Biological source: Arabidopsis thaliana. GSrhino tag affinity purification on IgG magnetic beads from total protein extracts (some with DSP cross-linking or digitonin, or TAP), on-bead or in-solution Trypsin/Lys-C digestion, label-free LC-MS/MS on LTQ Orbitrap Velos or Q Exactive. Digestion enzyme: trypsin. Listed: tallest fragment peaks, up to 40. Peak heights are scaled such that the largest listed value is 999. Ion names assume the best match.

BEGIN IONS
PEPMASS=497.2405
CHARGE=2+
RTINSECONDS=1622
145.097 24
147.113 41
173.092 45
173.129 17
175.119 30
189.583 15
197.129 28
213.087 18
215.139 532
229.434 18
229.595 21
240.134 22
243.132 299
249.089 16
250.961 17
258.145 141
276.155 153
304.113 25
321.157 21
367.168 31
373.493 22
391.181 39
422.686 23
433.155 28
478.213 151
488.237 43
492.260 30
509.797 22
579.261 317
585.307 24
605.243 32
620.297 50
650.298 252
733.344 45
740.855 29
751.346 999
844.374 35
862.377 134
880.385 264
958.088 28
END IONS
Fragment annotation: 147.113 is y1 +K, 276.155 is y2 +E, 391.181 is y3 +D, 478.213 is y4 +S, 579.261 is y5 +T, 650.298 is y6 +A, 751.346 is y7 +T, 880.385 is y8 +E, 243.132 is b2 +LE, 258.145 is y2-H2O, 367.168 is y7-H2O^2+, 862.377 is y8-H2O, 215.139 is a2, 488.237 is p-H2O^2+, 145.097 is internal-TA-CO, 173.092 is internal-TA, 304.113 is internal-TSD, 433.155 is internal-TSDE
Putative IDs:
1) LETATSDEK - 99%
Mods: none; Molecular formula: C40H68N10O19; Calculated monoisotopic mass: 992.4662 Da; Intensity explained: 86%; Cleavages seen: 8 of 8; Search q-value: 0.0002; Residues the ladder does not order: none